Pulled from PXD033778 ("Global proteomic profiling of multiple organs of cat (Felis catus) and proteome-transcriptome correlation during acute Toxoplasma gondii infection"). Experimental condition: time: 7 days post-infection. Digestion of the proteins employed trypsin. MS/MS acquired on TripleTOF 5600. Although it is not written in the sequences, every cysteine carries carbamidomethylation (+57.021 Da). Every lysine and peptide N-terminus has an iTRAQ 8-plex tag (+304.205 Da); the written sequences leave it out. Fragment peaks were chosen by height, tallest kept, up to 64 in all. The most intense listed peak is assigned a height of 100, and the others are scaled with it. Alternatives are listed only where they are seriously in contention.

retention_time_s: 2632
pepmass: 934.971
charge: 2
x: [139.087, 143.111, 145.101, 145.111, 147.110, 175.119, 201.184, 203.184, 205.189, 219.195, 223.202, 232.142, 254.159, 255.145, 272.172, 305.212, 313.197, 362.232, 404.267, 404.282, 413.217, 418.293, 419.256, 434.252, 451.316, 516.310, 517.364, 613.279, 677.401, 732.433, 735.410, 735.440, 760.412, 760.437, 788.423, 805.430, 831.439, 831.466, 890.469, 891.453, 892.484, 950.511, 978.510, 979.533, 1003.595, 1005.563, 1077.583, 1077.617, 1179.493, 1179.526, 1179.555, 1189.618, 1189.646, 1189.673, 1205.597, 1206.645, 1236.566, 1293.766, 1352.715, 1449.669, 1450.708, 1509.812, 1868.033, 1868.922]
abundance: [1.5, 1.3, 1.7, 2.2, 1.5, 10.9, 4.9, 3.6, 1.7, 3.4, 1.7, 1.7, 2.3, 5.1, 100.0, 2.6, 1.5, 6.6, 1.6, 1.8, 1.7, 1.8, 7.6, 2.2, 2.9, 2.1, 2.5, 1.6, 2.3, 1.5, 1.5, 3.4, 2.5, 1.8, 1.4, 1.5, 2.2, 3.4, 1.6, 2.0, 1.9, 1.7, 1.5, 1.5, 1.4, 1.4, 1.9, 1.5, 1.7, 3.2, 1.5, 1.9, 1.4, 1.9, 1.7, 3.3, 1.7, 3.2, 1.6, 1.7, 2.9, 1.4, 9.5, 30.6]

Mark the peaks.
y1 at 175.119 | y2 at 272.172 | y12 at 1450.708 | b1 at 362.232 | b2 at 419.256 | b3 at 516.310 | b5 at 760.437 | b6 at 831.466 | b8 at 1077.617 | b9 at 1206.645 | y2-NH3 at 255.145 | a5 at 732.433 | internal PPFA at 413.217 | intact tag at 305.212

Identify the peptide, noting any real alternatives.
GGPPFAFVEFEDPR
ID confidence: near certain

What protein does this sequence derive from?
RRM domain-containing protein (SRSF1, A0ABI7ZQ09), residues 52 to 65.

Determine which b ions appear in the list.
b1, b2, b3, b5, b6, b8 and b9.

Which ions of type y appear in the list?
y1, y2 and y12.